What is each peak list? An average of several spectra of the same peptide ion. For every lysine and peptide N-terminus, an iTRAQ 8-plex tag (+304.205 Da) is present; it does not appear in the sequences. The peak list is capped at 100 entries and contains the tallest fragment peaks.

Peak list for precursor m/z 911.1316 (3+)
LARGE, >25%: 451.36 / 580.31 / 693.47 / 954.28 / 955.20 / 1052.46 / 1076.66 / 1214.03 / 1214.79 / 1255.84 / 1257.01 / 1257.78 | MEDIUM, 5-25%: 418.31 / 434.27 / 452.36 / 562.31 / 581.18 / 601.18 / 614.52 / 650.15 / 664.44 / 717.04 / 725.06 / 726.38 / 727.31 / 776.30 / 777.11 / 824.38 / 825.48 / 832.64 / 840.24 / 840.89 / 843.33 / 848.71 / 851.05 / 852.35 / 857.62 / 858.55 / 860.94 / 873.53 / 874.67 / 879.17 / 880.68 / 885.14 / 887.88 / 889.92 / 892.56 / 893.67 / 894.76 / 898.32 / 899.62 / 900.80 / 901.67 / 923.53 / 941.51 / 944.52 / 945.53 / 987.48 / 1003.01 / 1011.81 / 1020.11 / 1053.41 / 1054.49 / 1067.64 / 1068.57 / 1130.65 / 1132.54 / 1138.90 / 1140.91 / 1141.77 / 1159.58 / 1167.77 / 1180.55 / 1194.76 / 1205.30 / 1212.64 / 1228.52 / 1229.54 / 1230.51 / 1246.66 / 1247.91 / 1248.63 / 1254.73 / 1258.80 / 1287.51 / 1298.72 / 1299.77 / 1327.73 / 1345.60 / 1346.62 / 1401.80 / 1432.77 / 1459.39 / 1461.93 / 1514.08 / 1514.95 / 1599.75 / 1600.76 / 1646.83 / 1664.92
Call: ETSTEAEPSSEVLNEMIEK
Conf.: 0.99
Modified residues: only the fixed ones | Explained intensity: 30% | Cleavages seen: 10 of 18 | Stretches of unproven order: E1-E5, P8-V12
Matched peaks:
y1: 451.36
y1 isotope: 452.36
y2-H2O: 562.31
y2: 580.31
y2 isotope: 581.18
y3: 693.47
b12++: 776.30
y4 or a5: 824.38
b5: 852.35
b14++: 889.92
b6: 923.53
b15++: 954.28
b16++: 1020.11
b7: 1052.46
b7 isotope: 1053.41
y6: 1067.64
y6 isotope: 1068.57
b17++: 1076.66
y7: 1180.55
b13-H2O: 1646.83
b13: 1664.92

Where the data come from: The sample material stems from Arabidopsis thaliana. Dissociation method: CID. Expect fragment mass errors of up to 0.5 m/z.